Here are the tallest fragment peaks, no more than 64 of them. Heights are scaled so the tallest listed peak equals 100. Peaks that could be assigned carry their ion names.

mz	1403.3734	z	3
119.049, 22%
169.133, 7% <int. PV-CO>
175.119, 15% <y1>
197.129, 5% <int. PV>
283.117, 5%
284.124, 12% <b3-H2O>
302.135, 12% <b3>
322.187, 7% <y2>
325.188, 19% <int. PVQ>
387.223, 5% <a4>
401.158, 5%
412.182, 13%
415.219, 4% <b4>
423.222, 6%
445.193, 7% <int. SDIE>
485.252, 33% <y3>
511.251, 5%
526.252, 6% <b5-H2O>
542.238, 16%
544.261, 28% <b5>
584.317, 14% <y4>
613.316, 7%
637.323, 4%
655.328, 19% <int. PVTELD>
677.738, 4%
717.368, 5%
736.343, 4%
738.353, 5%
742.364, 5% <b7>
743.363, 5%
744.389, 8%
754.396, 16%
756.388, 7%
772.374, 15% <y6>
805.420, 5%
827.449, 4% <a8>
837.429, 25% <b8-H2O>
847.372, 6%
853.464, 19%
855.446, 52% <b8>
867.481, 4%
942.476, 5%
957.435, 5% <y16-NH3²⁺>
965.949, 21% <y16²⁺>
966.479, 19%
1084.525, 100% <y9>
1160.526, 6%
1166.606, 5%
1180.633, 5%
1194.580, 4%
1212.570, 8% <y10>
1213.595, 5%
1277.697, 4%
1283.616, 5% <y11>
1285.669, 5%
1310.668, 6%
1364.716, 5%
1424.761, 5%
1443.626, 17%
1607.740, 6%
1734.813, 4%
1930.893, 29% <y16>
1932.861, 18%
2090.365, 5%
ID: VSDIEPTIPVTELDVVLTAGDIPVQYC[Carbamidomethyl]AQPTNGMVYFR [very likely, 90%]
Formula: C188H295N45O60S2; Matched intensity: 61%; Bonds covered: 14 of 37; Organism: Homo sapiens; Precursor neutral mass: 4207.098 Da; Order not shown by the fragments: V1-D3, P6-T7, P9-I22, P23-C27, P30-N32, G33-M34

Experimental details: In terms of species, the sample is from Homo sapiens. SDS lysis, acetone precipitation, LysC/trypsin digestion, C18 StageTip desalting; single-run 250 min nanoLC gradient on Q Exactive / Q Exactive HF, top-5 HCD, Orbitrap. Sample details: material: cell line; strain: A2780CP70. Peptides were generated by digestion with trypsin. Method used for fragmentation: HCD.